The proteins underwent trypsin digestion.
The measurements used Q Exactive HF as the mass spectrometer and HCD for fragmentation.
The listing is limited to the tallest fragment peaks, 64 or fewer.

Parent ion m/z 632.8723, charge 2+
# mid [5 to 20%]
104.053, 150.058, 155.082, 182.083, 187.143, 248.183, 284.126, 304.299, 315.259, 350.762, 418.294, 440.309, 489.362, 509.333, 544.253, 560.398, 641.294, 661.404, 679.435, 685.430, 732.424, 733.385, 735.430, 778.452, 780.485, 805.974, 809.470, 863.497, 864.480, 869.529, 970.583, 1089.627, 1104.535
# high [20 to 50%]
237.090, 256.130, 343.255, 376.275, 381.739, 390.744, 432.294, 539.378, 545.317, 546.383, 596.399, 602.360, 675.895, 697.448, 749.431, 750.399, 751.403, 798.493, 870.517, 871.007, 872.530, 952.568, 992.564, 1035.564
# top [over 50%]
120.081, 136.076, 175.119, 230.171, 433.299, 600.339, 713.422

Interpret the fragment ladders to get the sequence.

Precursor (2+) at m/z 632.8723: neutral mass 1263.730 Da.

From a start of one proton (1.007), the b ions read from the N-terminal end:
b1 343.255: +342.248 = L/I with the terminal +229.16
b2 440.309: +97.054 = P
b3 539.378: +99.069 = V
b4 596.399: +57.021 = G
b5 697.448: +101.049 = T
b6 798.493: +101.045 = T
b7 869.529: +71.036 = A
b8 970.583: +101.054 = T
Delta mass, final b ion to full peptide (MH+ minus water): 276.14 = possibly L/I + Y (order not shown)

The steps fix [TMT6plex]-LPVGTTAT<gap 276.14>, where a mass stands for residues that they leave open. Read L as L or I.

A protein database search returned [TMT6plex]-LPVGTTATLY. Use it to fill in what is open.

The gap of 276.14 is LY, calculated 276.147.
Peptide mass: 1263.728 Da (calculated).

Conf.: 0.99
Peak assignments: {"tag ion": 230.171, "Y immonium": 136.076, "b1": 343.255, "b8-H2O": 952.568, "b5": 697.448, "b4": 596.399, "b6": 798.493, "b3": 539.378, "b7": 869.529, "b5-H2O": 679.435, "a1": 315.259, "b2": 440.309, "b8": 970.583, "b6-H2O": 780.485, "y1": 182.083}